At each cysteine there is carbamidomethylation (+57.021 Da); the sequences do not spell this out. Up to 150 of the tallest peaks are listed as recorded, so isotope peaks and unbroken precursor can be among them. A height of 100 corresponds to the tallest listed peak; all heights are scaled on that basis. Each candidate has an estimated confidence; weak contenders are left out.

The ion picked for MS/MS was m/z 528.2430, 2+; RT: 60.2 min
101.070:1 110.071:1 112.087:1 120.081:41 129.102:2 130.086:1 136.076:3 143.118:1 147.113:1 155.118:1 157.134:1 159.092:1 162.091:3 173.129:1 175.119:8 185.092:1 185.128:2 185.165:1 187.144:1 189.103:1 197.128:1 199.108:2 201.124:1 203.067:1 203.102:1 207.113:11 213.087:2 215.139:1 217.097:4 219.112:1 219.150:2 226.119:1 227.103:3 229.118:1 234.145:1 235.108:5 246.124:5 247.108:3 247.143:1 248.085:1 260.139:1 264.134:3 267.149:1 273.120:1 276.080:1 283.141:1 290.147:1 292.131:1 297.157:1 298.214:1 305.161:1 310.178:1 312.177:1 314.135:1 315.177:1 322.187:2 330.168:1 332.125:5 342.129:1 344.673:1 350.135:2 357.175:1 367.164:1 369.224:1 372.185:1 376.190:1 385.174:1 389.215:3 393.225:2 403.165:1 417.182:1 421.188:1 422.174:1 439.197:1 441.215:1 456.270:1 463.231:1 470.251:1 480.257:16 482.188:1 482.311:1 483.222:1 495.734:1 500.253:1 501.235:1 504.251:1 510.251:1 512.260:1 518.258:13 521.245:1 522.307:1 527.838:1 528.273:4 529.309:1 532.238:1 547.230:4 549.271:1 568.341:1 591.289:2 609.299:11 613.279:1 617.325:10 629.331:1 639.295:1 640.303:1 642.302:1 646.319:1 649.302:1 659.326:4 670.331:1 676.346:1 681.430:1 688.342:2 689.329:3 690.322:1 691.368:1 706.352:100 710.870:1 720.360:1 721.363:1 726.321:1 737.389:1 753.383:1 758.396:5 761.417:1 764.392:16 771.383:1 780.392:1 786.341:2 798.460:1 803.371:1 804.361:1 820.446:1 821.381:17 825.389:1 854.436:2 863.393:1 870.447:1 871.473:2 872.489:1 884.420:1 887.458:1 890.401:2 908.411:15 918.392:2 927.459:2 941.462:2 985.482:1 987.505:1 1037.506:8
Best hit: FSDPESAFR
Match confidence: 99%
Modified residues: none | Precursor mass error: -0.5 ppm | Bonds covered: 8 of 8 | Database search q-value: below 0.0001 | Protein: Proline dehydrogenase (g.11201, A0A1B6GEX6) | Residues: 67-75 | Stretches of unproven order: none
Annotated peaks:
112.087 → Imm-R-NH3
120.081 → Imm-F
175.119 → y1
185.092 → int DP-CO
199.108 → int PE-CO
203.067 → int SD
207.113 → a2
213.087 → int DP
217.097 → b2-H2O
219.112 → int AF
227.103 → int PE
235.108 → b2
305.161 → y2-NH3
314.135 → int PES
322.187 → y2
332.125 → b3-H2O
342.129 → int DPE
344.673 → y6-H2O++
350.135 → b3
385.174 → int PESA
393.225 → y3
463.231 → y4-NH3
480.257 → y4
532.238 → int PESAF
591.289 → y5-H2O
609.299 → y5
688.342 → y6-H2O
689.329 → y6-NH3
706.352 → y6
803.371 → y7-H2O
821.381 → y7
890.401 → y8-H2O
908.411 → y8

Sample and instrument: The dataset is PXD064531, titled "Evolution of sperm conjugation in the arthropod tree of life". Sample conditions: organism: Cuerna striata; material: spermatostyles (pooled from several males); extract: SDS-PAGE gel slice, in-gel tryptic digest; fraction: gel slice 2. Proteins were subjected to digestion with trypsin. MS/MS acquired on Orbitrap Fusion Lumos.